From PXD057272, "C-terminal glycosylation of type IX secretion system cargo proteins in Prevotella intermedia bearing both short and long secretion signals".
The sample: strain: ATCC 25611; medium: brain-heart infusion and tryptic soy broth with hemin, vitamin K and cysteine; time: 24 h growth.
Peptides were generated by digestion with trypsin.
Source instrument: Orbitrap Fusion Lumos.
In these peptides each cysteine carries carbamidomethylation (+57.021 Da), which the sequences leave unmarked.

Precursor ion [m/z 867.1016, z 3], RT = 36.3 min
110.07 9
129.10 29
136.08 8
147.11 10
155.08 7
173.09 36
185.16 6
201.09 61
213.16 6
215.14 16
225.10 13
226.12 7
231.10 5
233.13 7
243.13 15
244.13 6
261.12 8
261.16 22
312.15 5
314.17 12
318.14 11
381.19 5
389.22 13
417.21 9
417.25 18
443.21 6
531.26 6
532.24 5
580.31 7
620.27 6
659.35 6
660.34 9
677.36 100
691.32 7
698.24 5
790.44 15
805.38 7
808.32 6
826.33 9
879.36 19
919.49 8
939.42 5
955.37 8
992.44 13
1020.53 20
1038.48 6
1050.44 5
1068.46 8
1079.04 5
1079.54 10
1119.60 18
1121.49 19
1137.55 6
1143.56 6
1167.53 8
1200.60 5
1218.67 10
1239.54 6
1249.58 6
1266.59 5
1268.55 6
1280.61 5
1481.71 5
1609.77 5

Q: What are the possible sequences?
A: AEIESDDQHDKIVVTEIPYGVNK
Estimated confidence: 99%

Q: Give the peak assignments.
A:
mz,ion
147.11,y1 +K
261.16,y2 +N
417.25,y4 +GV
580.31,y5 +Y
677.36,y6 +P
790.44,y7 +I
919.49,y8 +E
1020.53,y9 +T
1119.60,y10 +V
1218.67,y11 +V
1079.04,y19^2
1143.56,y20^2 +E
201.09,b2 +AE
314.17,b3 +I
443.21,b4 +E
1268.55,b11
691.32,b12^2 +I
129.10,y1-H2O
244.13,y2-NH3
660.34,y6-NH3
173.09,a2
185.16,IV-CO internal
213.16,IV internal
215.14,EI-CO internal
231.10,TE internal
233.13,PY-CO internal
243.13,EI internal
261.12,PY internal
318.14,PYG internal
381.19,HDK internal
417.21,PYGV internal
531.26,PYGVN internal
110.07,imm. H
136.08,imm. Y
1079.54,y19^2 isotope
Another precursor seems to contribute: SHSANHFTIEDLKEIAETCNER (3+), giving b2 225.10, y6 808.32, y7 879.36, y8 992.44, y9 1121.49, b11 1239.54, y10 1249.58, b14 1609.77